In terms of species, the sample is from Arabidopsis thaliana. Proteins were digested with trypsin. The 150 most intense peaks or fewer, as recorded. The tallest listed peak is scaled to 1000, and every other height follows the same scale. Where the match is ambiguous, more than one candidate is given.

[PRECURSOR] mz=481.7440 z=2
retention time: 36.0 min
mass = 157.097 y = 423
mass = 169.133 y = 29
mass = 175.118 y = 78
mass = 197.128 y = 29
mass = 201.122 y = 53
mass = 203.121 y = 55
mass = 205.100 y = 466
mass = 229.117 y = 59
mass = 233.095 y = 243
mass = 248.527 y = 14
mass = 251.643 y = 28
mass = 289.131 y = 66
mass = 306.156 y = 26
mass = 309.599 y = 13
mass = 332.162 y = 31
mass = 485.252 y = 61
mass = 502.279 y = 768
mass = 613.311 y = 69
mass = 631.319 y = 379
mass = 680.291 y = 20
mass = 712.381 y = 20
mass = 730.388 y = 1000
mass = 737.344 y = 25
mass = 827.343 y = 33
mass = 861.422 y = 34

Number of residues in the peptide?
Residue count: 8.

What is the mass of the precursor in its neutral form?
M = (m/z − 1.00728) × 2 = 961.473 Da.

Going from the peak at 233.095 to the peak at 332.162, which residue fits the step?
Subtraction gives 99.067, which matches the residue mass of valine (V) (99.068).

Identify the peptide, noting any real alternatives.
TMVEPVMR - 0.99

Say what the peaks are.
int PV-CO = 169.13 | y1 = 175.12 | int PV = 197.13 | int VE-CO = 201.12 | a2 = 205.10 | int VE = 229.12 | b2 = 233.10 | y4^2 = 251.64 | y2-NH3 = 289.13 | y2 = 306.16 | b3 = 332.16 | y4-NH3 = 485.25 | y4 = 502.28 | y5-H2O = 613.31 | y5 = 631.32 | y6-H2O = 712.38 | y6 = 730.39 | y7 = 861.42

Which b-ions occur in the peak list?
b2 and b3.

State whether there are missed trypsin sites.
No missed cleavages.

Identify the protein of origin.
Probable alpha,alpha-trehalose-phosphate synthase [UDP-forming] 9 (TPS9, Q9LRA7), residues 683 to 690 (other genes whose proteins hold it: 1).

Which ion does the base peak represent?
What appears at m/z 730.388 is y6, namely the last 6 residues (VEPVMR), charge 1+.